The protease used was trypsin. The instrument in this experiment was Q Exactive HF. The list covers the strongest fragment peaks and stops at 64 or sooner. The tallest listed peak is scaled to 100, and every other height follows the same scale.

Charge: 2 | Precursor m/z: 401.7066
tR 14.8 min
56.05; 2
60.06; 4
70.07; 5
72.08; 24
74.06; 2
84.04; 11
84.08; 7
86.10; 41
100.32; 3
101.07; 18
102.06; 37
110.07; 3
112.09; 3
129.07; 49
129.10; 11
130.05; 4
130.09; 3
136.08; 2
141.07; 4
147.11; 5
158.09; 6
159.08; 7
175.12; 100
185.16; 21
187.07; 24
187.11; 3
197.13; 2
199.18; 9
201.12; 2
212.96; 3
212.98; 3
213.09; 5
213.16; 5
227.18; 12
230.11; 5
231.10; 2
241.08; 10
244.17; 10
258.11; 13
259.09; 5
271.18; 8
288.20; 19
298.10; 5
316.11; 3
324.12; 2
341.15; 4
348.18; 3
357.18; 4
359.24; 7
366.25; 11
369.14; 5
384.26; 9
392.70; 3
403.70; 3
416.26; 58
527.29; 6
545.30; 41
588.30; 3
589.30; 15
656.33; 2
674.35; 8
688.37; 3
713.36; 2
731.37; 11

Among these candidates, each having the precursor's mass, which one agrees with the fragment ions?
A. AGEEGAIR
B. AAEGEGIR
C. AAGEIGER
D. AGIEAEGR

Result: A, AGEEGAIR. b and y ions that find a matching peak: 9 for A, 3 for B, 2 for C and 4 for D.

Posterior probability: 99%
Explained peaks:
- 175.12: y1+
- 416.26: y4+
- 129.07: b2+
- 86.10: L/I immonium
- 545.30: y5+
- 102.06: E immonium
- 187.07: int GE
- 288.20: y2+
- 101.07: a2+
- 258.11: b3+
- 84.04: E-H2O immonium
- 731.37: y7+
- 241.08: int EE-H2O
- 271.18: y2-NH3+
- 674.35: y6+
- 159.08: int GE-CO
- 359.24: y3+
- 527.29: y5-H2O+
- 158.09: y1-NH3+
- 259.09: int EE
- 230.11: a3+
- 298.10: int GEE-H2O
- 369.14: b4-H2O+
- 357.18: y7-H2O++
- 112.09: R-NH3 immonium
- 392.70: prec-H2O++
- 316.11: int GEE
- 713.36: y7-H2O+
- 231.10: int EE-CO